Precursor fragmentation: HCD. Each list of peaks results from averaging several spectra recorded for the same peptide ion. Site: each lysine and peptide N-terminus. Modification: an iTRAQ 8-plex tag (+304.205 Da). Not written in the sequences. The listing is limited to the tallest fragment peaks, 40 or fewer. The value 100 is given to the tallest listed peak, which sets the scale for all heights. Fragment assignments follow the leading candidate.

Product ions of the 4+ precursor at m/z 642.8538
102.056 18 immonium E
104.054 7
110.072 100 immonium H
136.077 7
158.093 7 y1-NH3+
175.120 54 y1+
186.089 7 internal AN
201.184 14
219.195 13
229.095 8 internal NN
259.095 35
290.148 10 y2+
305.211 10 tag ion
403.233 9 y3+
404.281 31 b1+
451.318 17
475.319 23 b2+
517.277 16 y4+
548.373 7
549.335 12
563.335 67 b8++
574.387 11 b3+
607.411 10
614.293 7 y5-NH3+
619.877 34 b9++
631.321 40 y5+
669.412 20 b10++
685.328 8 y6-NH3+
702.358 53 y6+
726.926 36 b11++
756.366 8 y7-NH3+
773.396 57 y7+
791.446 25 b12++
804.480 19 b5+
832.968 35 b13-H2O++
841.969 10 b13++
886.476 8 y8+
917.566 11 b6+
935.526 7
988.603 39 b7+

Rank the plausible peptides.
VAVTELAHIVDETLAANNLDR
Probability: 99%

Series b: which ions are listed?
b1, b2, b3, b5, b6, b7, b8, b9, b10, b11, b12 and b13.